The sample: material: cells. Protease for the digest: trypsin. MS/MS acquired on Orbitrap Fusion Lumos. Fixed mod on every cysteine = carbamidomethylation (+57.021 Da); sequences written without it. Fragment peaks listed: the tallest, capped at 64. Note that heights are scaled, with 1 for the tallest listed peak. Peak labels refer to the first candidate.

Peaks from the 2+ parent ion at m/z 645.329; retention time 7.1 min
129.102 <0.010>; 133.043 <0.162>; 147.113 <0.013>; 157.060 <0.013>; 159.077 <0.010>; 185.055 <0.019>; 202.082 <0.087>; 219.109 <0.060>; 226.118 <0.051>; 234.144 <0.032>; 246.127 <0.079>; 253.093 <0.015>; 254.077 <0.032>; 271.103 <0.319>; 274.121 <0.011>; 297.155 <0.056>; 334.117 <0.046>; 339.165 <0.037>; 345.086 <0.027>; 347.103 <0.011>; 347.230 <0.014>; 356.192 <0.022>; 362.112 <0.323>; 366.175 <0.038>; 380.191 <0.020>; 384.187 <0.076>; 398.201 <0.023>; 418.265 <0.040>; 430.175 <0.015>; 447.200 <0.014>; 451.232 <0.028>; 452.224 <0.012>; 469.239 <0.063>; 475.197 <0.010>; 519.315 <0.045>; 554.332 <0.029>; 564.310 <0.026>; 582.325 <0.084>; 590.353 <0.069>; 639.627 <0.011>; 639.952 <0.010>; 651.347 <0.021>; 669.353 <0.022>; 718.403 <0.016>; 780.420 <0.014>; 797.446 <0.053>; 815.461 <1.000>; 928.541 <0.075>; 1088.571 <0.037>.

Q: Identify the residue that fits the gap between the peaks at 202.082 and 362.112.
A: With a residue mass of 160.031, cysteine (C) with carbamidomethylation matches the gap of 160.030.

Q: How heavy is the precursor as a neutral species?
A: 1288.643 Da; that is (m/z − 1.00728) times 2.

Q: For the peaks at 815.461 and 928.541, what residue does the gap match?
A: The distance between the peaks is 113.080, which fits the residue mass of leucine or isoleucine (L/I), 113.084.

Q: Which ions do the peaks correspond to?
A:
147.113  y1 +K
234.144  y2 +S
347.230  y3 +L
418.265  y4 +A
519.315  y5 +T
590.353  y6 +A
718.403  y7 +Q
815.461  y8 +P
928.541  y9 +I
1088.571  y10 +C
202.082  b2 +SN
362.112  b3 +C
475.197  b4 +I
129.102  y1-H2O
797.446  y8-H2O
185.055  b2-NH3
345.086  b3-NH3
334.117  a3
447.200  a4
226.118  internal-PQ
246.127  internal-CI-CO
274.121  internal-CI
297.155  internal-PQA
398.201  internal-PQAT
469.239  internal-PQATA
582.325  internal-PQATAL
133.043  Imm-C(cam)

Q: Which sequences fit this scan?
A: SNCIPQATALSK
Estimated probability: 99%
Other contenders: -